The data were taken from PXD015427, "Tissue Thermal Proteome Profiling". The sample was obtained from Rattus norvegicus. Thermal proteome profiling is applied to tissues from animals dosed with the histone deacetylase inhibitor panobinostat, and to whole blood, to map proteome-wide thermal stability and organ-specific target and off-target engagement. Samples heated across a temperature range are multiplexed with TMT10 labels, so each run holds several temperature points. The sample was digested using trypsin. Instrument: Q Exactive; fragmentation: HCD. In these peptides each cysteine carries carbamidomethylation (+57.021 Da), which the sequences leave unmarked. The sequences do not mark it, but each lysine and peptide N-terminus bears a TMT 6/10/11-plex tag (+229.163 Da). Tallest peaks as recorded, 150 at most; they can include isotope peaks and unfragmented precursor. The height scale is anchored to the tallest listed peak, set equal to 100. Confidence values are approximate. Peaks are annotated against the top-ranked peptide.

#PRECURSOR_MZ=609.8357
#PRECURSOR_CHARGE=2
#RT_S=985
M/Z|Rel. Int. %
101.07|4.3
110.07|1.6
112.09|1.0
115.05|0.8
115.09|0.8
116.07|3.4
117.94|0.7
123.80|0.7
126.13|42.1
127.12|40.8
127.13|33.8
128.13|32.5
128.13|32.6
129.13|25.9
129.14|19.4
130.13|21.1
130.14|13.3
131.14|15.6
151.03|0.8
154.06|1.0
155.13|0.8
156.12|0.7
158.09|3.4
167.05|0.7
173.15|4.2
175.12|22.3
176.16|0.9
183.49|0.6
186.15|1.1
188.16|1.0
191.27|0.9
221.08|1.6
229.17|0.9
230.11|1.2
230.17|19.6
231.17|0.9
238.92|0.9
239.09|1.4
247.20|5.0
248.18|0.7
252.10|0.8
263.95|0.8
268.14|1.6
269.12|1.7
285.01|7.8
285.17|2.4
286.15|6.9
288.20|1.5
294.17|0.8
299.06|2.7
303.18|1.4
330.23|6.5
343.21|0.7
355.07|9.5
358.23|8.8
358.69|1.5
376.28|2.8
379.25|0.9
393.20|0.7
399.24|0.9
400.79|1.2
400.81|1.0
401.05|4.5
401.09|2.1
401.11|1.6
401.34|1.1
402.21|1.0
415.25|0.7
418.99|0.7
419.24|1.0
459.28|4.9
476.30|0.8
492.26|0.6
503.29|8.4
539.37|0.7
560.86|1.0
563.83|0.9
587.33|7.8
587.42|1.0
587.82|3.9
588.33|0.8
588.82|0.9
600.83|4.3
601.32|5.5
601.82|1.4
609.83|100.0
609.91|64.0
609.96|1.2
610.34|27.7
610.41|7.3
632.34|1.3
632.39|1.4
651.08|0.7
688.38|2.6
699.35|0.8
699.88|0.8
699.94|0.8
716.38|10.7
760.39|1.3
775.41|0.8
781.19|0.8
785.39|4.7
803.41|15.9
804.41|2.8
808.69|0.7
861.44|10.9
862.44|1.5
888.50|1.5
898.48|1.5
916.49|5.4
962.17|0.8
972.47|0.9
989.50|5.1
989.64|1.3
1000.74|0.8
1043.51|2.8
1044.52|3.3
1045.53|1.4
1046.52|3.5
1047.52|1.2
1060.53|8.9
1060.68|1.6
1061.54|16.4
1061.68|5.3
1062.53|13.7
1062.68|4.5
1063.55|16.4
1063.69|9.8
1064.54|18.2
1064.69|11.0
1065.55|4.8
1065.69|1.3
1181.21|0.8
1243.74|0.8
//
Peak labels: 609.83 -> parent^2; 126.13 -> reporter; 127.12 -> reporter; 127.13 -> reporter; 128.13 -> reporter; 128.13 -> reporter; 610.34 -> parent^2 M+1; 129.13 -> reporter; 175.12 -> y1; 130.13 -> reporter; 230.17 -> cleaved tag; 129.14 -> reporter; 803.41 -> b5; 131.14 -> reporter; 130.14 -> reporter; 861.44 -> y7; 716.38 -> b4; 358.23 -> b1; 503.29 -> y4; 587.33 -> b3; 286.15 -> y2-NH3; 330.23 -> a1; 601.32 -> parent-NH3^2; 916.49 -> b6; 459.28 -> b2; 785.39 -> b5-H2O; 101.07 -> imm(Q); 600.83 -> parent-H2O^2; 158.09 -> y1-NH3; 804.41 -> b5 M+1; 688.38 -> a4; 285.17 -> y2-H2O; 862.44 -> y7 M+1; 898.48 -> b6-H2O; 888.50 -> a6; 303.18 -> y2; 601.82 -> parent-NH3^2 M+1; 632.34 -> y5; 760.39 -> y6; 112.09 -> imm(R-NH3); 399.24 -> y3-NH3; 231.17 -> cleaved tag M+1; 775.41 -> a5; 699.35 -> b4-NH3
Rank 1: QTQESIQR
Estimated confidence: confident, 99%
Alternative assignments: -
Molecular formula: C47[13C]4H88N15[15N]O18
Theoretical neutral mass: 1217.6567 Da
Cleavages seen: 7 of 7
Neutral mass: 1217.657 Da